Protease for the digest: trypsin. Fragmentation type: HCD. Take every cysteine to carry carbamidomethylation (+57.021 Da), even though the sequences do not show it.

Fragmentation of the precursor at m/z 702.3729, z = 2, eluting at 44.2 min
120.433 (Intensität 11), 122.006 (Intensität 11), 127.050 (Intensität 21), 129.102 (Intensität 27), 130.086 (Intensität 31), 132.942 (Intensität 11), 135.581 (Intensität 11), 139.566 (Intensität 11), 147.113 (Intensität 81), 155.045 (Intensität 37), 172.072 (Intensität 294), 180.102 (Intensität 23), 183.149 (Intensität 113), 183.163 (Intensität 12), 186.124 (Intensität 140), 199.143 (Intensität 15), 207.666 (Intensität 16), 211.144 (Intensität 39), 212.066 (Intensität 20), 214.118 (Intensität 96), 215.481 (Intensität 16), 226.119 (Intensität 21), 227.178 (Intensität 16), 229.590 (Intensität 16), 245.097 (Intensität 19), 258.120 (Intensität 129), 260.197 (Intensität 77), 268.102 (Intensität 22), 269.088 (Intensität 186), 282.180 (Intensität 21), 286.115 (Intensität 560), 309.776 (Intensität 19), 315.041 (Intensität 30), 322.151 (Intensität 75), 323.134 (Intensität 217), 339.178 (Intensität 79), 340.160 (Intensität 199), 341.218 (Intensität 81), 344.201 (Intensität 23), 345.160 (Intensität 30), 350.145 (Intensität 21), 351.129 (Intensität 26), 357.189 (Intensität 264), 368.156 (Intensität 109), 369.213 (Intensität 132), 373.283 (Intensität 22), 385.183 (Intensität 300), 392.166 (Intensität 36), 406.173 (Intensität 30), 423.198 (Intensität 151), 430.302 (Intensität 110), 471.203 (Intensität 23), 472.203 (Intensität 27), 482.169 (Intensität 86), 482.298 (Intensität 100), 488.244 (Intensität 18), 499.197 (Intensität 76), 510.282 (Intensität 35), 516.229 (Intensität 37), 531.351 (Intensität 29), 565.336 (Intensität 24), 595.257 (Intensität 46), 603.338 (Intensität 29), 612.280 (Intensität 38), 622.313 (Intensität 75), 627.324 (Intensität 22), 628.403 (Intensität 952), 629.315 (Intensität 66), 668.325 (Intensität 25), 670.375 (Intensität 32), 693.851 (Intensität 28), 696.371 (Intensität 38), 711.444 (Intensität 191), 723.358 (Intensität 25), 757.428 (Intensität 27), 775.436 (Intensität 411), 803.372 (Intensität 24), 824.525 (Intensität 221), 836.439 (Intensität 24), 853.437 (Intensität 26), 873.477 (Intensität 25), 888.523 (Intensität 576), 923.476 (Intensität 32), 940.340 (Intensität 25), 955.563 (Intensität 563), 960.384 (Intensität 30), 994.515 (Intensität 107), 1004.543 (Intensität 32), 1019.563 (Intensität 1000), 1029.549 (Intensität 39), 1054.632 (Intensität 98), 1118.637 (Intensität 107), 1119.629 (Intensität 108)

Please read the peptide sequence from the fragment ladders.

In neutral form, the 2+ precursor at m/z 702.3729 has a mass of 1402.731 Da.

y series read C-terminus first; origin at water plus a proton (19.018):
y1 147.113: +128.095 = K
y2 260.197: +113.084 = L/I
y3 373.283: +113.086 = L/I
y4 430.302: +57.019 = G
y5 531.351: +101.049 = T
y6 628.403: +97.052 = P
y7 775.436: +147.033 = M(+15.99)
y8 888.523: +113.087 = L/I
y9 1019.563: +131.040 = M
y10 1118.637: +99.074 = V
Gap between the last y ion and the whole peptide (MH+): 285.10 = an unread stretch

The b series goes from the N-terminus, and its starting value is a proton (1.007):
b2 172.072: +171.065 = possibly G + N
b3 286.115: +114.043 = N
b4 385.183: +99.068 = V
b5 516.229: +131.046 = M

These singly charged ions give only part of the sequence: [171.065 Da]NVMLM(+15.99)PTGLLK. Each L may be isoleucine.

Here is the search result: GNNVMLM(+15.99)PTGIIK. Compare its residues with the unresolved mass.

171.065 = GN (calculated 171.064)
Whole peptide: calculated 1402.731 Da, measured 1402.731.

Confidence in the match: confident
Peak identities: y9 1019.56 | y6 628.40 | y8 888.52 | y9-CH4SO 955.56 | b3 286.12 | y7 775.44 | b4 385.18 | b2 172.07 | a4 357.19 | y8-CH4SO 824.53 | y7-CH4SO 711.44 | b3-NH3 269.09 | internal NV-CO 186.12 | internal PTGI 369.21 | a3 258.12 | y4 430.30 | b4-NH3 368.16 | y10 1118.64 | internal PTGII 482.30 | y10-CH4SO 1054.63 | internal NV 214.12 | y1 147.11 | y2 260.20 | b5-NH3 499.20 | b6-NH3 612.28 | b2-NH3 155.05 | b5 516.23 | internal MLM(+15.99) 392.17 | y9 2+ 510.28 | precursor-CH4SO 2+ 670.38 | y1-NH3 130.09 | internal NVM 345.16 | y5 531.35 | y1-H2O 129.10 | y7-H2O 757.43 | internal VML 344.20 | y3 373.28 | b3-H2O 268.10 | internal M(+15.99)P 245.10 | internal II 227.18